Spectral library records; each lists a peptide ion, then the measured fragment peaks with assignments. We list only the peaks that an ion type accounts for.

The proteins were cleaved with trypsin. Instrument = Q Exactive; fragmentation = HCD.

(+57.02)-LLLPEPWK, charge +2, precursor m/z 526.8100
84.0450 33 immonium E-H2O
84.0814 46 immonium K-NH3
86.0971 612 immonium L/I
102.0553 32 immonium E
129.1023 102 y1-H2O
130.0862 19 y1-NH3
143.1179 999 a1
147.1127 53 y1
159.0917 27 immonium W
171.1123 28 b1
183.1497 36 internal-LP-CO
199.1077 17 internal-PE-CO
199.1808 39 internal-LL-CO
211.1450 29 internal-LP
227.1020 39 internal-PE
227.1751 28 internal-LL
256.1466 44 internal-PW-CO
256.2018 925 a2
284.1408 98 internal-PW
284.1965 348 b2
324.1552 22 internal-PEP
328.6724 17 y5++
333.1906 31 y2
397.2796 25 b3
412.2341 27 y3-H2O
430.2447 477 y3
510.2325 25 internal-PEPW
541.2779 47 y4-H2O
559.2872 24 y4
656.3398 387 y5
751.4108 39 y6-H2O
769.4236 376 y6
882.5071 125 y7
P(correct): 0.85

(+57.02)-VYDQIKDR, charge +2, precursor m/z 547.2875
84.0451 83 immonium Q-NH3
84.0815 227 immonium K-NH3
86.0971 256 immonium L/I
101.0714 141 immonium Q
112.0873 29 immonium R-NH3
129.1024 999 a1
136.0756 79 immonium Y
175.1191 222 y1
242.1499 29 internal-QI
257.1608 60 y4-H2O++
290.1457 42 y2
292.1654 318 a2
320.1604 58 b2
387.7088 32 y6++
418.2411 64 y3
435.1885 52 b3
469.2408 104 y7++
531.3231 51 y4
538.7762 89 parent-NH3++
659.3851 105 y5
757.3885 28 y6-NH3
774.4101 333 y6
937.4741 245 y7
P(correct): 0.85